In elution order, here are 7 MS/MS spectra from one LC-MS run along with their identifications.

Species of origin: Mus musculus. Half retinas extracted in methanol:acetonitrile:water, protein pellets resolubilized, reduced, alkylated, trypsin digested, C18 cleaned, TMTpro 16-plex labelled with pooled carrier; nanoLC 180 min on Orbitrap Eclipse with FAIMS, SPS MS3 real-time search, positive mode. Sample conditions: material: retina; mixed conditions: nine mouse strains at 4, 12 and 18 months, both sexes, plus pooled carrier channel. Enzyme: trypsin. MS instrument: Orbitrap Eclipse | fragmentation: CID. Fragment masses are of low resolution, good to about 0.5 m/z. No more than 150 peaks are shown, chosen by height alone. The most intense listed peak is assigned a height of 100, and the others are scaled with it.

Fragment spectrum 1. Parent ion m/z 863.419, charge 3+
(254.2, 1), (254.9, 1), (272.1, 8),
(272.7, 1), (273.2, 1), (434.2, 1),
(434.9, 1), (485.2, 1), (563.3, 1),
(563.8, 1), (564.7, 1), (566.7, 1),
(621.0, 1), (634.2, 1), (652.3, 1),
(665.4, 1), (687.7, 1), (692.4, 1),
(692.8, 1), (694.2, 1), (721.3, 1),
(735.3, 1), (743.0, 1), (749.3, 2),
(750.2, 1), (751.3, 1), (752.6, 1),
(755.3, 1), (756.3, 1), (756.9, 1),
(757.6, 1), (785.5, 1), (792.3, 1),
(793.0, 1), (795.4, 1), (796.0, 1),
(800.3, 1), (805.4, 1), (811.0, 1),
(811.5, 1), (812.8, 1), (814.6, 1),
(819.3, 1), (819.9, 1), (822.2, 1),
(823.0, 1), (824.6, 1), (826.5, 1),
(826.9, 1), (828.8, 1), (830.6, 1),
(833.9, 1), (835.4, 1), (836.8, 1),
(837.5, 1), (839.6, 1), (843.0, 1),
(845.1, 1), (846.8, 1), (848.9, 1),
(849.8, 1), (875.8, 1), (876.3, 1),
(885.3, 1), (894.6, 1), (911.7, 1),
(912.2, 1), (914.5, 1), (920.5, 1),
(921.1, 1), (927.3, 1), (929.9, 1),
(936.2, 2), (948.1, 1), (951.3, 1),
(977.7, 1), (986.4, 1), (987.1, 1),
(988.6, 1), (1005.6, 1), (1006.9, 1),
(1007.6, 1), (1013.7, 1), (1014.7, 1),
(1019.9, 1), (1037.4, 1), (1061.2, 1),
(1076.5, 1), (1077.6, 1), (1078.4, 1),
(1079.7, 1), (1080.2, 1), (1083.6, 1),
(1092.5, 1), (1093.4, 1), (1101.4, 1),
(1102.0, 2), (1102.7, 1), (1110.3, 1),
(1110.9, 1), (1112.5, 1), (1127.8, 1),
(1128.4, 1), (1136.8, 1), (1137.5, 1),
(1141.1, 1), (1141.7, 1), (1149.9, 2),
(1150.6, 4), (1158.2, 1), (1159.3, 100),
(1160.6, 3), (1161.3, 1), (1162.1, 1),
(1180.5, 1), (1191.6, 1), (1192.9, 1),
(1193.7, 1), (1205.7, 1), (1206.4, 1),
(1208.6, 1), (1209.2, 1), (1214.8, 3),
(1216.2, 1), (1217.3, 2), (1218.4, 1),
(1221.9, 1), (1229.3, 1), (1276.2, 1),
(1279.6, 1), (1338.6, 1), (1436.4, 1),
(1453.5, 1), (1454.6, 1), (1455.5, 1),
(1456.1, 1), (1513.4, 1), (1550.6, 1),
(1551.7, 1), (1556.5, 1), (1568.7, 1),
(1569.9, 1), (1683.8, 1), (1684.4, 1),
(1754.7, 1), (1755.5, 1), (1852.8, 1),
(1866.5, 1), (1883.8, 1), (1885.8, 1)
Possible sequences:
1. (tmtpro)-EEADN(deam)SK(tmtpro)EAEGTTTEDPR: 85%
Fragment assignments: 272.1 [y2 +PR]; 749.3 [b4]; 936.2 [b12++]; 1159.3 [b16++]; 750.2 [b4 M+1]

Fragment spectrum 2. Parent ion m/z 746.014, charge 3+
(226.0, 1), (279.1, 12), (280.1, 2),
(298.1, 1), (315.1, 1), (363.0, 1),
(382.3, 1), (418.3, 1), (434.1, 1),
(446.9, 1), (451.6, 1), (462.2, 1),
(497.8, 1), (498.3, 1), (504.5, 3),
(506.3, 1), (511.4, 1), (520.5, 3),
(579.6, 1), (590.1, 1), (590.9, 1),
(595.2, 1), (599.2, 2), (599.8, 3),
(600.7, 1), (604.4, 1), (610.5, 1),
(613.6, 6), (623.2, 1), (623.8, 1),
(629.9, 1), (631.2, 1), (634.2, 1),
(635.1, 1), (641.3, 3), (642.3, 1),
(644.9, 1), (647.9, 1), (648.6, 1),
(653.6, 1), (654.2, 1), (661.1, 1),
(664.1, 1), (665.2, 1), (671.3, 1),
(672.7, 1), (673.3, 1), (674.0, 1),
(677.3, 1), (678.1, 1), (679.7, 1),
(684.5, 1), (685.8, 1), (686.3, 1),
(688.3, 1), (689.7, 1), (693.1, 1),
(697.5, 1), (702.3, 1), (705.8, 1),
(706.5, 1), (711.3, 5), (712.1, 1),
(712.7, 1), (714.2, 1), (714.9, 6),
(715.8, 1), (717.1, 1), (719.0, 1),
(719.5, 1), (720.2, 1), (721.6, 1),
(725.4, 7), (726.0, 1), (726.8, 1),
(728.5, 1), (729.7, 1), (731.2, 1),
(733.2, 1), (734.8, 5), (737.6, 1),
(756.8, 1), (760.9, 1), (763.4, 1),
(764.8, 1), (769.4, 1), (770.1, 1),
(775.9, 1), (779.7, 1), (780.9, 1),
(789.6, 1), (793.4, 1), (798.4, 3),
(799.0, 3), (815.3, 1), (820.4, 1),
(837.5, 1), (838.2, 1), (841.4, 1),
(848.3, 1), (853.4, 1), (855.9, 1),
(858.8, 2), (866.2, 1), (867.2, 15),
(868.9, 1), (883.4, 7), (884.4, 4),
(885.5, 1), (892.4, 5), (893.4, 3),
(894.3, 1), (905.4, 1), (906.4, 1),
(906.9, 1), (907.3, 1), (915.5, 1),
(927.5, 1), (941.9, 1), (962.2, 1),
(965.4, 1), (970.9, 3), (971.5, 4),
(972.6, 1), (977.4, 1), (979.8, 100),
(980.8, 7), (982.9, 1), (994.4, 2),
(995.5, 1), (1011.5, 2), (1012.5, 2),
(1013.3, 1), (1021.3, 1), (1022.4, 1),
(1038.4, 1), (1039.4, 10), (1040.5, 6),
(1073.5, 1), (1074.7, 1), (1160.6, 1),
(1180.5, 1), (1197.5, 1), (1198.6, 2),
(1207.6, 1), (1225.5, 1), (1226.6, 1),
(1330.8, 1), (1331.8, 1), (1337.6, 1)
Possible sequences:
1. (tmtpro)-EAEEEFWQNQHPQPY: 99%
Fragment assignments: 279.1 [y2 +PY]; 641.3 [y5 +HPQ]; 883.4 [y7 +NQ]; 892.4 [b5]; 1039.4 [b6 +F]; 734.8 [b9++ +WQN]; 798.4 [b10++ +Q]; 867.2 [b11++ +H]; 979.8 [b13++ +PQ]; 725.4 [b9-H2O++]; 642.3 [y5 M+1]; 884.4 [y7 M+1]; 893.4 [b5 M+1]; 1040.5 [b6 M+1]

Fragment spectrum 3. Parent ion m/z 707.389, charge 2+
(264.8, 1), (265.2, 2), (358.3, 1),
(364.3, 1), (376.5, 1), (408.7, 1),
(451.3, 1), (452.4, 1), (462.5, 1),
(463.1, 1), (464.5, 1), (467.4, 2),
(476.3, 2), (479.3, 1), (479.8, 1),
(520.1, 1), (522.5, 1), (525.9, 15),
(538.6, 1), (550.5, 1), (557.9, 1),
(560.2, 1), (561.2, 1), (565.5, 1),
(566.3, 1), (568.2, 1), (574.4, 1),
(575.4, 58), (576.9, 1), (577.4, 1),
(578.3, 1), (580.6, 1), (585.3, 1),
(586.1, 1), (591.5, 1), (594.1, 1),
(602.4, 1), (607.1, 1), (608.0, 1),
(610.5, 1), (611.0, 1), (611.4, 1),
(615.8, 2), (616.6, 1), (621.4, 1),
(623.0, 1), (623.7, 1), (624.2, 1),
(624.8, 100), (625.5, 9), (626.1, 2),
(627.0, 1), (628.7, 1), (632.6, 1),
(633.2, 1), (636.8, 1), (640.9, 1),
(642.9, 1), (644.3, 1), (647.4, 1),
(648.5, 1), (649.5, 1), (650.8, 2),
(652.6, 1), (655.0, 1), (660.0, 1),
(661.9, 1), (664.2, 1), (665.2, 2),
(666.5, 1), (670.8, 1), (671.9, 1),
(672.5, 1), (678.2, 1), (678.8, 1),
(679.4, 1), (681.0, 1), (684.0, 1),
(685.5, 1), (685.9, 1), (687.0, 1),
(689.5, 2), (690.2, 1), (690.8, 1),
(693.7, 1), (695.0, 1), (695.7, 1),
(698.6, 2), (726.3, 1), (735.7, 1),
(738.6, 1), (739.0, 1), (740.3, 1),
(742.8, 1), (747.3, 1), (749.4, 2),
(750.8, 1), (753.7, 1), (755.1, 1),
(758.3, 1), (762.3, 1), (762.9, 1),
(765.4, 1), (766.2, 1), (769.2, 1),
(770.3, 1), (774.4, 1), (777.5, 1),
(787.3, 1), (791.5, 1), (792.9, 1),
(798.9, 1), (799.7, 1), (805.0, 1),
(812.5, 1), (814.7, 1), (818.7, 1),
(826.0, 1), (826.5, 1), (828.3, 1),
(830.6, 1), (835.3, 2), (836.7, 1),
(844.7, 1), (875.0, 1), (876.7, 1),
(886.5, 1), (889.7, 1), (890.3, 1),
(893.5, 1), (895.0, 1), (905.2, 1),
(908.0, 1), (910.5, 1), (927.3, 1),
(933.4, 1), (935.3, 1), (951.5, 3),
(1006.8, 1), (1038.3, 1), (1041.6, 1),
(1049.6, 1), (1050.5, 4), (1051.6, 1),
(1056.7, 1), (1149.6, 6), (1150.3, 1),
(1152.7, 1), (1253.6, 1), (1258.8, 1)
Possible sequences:
1. (tmtpro)-ATNSSWVVVF: 90%
Fragment assignments: 951.5 [b6]; 1050.5 [b7 +V]; 525.9 [b7++]; 1149.6 [b8 +V]; 698.6 [parent-H2O++]; 1051.6 [b7 M+1]

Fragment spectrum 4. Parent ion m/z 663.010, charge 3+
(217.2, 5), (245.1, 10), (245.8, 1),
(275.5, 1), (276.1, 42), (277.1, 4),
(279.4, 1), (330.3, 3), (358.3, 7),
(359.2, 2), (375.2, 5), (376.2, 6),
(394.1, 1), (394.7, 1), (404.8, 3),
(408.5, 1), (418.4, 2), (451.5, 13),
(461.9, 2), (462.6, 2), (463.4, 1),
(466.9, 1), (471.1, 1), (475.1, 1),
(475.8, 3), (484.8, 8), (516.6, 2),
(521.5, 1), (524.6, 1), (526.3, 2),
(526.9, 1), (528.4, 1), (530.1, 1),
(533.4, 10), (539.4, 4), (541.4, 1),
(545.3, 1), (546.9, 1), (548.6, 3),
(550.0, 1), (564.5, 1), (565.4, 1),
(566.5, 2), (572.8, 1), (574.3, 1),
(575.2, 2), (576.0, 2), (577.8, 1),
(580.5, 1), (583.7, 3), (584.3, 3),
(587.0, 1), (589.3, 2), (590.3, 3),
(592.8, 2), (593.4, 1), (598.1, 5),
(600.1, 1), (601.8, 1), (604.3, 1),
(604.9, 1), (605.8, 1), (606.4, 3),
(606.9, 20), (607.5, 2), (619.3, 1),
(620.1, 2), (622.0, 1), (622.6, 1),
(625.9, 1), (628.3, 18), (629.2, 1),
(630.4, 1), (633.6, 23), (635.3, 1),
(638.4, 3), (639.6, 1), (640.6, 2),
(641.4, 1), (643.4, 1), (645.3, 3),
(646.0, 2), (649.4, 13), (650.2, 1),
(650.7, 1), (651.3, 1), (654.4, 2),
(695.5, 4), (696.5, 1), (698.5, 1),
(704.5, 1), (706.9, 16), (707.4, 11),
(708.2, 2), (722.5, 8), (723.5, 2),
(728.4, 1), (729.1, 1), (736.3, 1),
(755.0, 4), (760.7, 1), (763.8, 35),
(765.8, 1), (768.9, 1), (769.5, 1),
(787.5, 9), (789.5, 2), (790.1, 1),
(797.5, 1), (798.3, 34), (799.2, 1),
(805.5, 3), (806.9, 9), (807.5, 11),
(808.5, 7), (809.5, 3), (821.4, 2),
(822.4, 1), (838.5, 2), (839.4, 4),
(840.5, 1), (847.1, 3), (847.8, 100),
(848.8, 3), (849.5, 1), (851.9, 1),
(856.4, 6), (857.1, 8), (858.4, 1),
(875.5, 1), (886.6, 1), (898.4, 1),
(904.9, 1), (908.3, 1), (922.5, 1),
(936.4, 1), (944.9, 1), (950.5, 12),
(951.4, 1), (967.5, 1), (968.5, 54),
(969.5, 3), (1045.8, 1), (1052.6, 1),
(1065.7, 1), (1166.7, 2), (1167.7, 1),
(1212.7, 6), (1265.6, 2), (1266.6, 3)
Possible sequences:
1. (tmtpro)-GLYGINEDVFLSVPC(cam): 90%
Fragment assignments: 276.1 [y2 +PC(cam)]; 375.2 [y3 +V]; 575.2 [y5 +LS]; 722.5 [y6 +F]; 638.4 [b3 +(tmtpro)-GLY]; 695.5 [b4 +G]; 526.3 [b7++ +INE]; 1166.7 [b8 +D]; 1265.6 [b9 +V]; 633.6 [b9++]; 706.9 [b10++ +F]; 763.8 [b11++ +L]; 806.9 [b12++ +S]; 798.3 [b12-H2O++]; 847.8 [b13-H2O++]; 696.5 [b4 M+1]; 723.5 [y6 M+1]; 1167.7 [b8 M+1]

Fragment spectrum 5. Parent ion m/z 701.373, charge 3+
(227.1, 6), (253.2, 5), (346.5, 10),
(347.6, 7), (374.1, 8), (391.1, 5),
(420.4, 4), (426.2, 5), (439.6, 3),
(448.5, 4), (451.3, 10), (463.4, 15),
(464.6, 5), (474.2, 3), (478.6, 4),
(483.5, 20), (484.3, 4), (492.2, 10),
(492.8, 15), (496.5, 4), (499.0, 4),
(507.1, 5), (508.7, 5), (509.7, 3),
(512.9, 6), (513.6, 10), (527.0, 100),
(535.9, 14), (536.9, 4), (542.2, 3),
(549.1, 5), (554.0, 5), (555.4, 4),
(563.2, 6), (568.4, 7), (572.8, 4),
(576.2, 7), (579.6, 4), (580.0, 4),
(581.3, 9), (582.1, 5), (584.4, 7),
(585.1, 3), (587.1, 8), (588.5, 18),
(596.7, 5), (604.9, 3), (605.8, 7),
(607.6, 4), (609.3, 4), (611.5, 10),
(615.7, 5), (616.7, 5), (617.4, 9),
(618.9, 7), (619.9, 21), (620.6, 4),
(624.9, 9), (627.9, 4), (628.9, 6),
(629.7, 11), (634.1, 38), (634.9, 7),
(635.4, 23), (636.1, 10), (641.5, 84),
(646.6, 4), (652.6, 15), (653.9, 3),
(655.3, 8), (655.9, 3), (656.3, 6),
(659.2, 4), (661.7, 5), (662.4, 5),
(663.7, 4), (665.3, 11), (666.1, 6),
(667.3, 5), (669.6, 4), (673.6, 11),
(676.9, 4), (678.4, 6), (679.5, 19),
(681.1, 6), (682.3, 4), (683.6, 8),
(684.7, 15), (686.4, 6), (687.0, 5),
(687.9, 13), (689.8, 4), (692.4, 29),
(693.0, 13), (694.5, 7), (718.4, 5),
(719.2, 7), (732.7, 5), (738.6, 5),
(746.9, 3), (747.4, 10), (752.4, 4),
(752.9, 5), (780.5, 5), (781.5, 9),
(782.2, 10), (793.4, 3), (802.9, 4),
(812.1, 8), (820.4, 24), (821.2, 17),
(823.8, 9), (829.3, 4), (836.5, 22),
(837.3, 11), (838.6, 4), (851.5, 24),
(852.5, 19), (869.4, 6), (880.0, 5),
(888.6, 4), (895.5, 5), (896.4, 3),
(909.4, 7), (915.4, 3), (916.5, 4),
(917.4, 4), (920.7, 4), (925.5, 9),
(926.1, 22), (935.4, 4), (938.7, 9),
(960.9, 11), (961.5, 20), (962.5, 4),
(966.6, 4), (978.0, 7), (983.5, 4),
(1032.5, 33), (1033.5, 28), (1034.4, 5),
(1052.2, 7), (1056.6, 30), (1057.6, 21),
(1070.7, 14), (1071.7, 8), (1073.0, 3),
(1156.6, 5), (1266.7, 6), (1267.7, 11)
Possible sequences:
1. (tmtpro)-YILSDSSPVPEFPLAY: 90%
Fragment assignments: 253.2 [y2 +AY]; 463.4 [y4 +PL]; 836.5 [y7 +PEF]; 1032.5 [y9 +PV]; 581.3 [b2 +(tmtpro)-YI]; 694.5 [b3 +L]; 781.5 [b4 +S]; 1070.7 [b7 +DSS]; 1266.7 [b9 +PV]; 634.1 [b9++]; 820.4 [b12++ +PEF]; 925.5 [b14++ +PL]; 624.9 [b9-H2O++]; 673.6 [b10-H2O++]; 464.6 [y4 M+1]; 837.3 [y7 M+1]; 1071.7 [b7 M+1]

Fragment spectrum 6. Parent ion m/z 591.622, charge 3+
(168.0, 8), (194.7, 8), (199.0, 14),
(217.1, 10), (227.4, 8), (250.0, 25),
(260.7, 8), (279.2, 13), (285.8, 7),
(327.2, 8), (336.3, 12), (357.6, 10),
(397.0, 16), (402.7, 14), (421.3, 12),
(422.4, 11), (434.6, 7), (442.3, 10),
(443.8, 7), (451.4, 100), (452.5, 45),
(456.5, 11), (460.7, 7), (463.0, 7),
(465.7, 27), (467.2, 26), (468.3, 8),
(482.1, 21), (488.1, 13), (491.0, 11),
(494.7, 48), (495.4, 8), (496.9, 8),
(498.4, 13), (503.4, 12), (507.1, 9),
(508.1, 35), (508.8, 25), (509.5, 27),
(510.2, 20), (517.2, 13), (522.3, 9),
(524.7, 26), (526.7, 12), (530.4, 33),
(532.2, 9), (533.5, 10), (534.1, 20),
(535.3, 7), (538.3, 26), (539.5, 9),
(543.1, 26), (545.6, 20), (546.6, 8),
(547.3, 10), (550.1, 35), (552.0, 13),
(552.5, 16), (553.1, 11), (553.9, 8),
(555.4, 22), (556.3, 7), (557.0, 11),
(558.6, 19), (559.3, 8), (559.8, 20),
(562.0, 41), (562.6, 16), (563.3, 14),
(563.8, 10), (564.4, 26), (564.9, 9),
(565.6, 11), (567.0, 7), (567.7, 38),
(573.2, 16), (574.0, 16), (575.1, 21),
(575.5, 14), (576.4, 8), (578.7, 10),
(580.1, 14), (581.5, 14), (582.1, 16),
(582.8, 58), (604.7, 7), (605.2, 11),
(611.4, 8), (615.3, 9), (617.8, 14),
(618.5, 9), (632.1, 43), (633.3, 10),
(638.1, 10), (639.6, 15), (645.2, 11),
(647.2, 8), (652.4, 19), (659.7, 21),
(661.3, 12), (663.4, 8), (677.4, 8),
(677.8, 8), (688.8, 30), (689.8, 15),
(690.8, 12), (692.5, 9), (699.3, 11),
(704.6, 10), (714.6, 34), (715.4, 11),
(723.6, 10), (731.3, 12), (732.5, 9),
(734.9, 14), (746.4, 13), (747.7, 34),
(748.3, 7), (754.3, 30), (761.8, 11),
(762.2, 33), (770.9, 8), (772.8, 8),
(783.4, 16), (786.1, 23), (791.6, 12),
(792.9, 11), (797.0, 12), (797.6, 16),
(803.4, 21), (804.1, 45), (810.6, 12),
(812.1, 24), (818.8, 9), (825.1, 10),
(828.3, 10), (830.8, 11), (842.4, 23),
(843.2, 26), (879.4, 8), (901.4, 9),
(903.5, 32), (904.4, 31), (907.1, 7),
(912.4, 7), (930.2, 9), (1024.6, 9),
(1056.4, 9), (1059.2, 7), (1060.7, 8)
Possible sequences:
1. (tmtpro)-YFVSEGFELFC(cam)A: 90%
Fragment assignments: 250.0 [y2 +C(cam)A]; 510.2 [y4 +LF]; 1059.2 [y9]; 615.3 [b2 +(tmtpro)-YF]; 714.6 [b3 +V]; 494.7 [b6++ +SEG]; 567.7 [b7++ +F]; 632.1 [b8++ +E]; 688.8 [b9++ +L]; 762.2 [b10++ +F]; 842.4 [b11++ +C(cam)]; 912.4 [b5-H2O]; 715.4 [b3 M+1]

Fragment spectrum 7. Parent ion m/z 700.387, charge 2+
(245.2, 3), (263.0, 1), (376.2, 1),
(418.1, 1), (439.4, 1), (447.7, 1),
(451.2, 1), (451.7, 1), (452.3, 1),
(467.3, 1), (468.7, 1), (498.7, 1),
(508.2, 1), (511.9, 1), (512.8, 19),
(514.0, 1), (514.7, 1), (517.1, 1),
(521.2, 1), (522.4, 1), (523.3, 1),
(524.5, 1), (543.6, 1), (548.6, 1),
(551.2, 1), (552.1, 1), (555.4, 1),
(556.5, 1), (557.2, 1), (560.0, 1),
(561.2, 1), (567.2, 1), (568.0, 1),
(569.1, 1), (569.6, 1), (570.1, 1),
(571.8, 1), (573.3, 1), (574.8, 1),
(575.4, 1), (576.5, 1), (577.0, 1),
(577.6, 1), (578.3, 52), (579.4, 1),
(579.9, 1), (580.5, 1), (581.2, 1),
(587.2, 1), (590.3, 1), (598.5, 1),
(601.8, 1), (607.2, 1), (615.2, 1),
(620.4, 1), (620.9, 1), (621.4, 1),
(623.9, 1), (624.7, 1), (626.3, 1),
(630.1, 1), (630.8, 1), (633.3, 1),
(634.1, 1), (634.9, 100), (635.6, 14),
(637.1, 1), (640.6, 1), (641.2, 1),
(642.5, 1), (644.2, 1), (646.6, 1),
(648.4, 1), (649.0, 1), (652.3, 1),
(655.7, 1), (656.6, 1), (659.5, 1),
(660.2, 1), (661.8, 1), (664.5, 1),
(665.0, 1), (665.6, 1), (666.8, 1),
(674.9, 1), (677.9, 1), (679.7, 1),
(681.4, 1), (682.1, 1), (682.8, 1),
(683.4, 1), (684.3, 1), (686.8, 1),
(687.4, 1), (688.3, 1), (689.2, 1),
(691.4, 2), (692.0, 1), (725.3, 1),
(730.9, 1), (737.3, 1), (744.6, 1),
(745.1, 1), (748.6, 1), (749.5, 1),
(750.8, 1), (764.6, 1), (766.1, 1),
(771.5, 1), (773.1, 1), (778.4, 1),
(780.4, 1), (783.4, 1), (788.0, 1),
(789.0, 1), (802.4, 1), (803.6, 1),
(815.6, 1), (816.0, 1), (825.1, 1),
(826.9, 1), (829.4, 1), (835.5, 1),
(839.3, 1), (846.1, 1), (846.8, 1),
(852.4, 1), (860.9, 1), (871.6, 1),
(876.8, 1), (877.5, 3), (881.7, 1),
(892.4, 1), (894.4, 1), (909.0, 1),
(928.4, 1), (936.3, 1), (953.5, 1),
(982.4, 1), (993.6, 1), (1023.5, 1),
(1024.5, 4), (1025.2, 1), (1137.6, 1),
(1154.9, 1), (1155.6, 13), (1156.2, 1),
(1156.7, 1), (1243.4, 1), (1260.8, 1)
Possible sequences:
1. (tmtpro)-LAMQEFMIL: 90%
Fragment assignments: 245.2 [y2 +IL]; 877.5 [b5]; 1024.5 [b6 +F]; 1155.6 [b7 +M]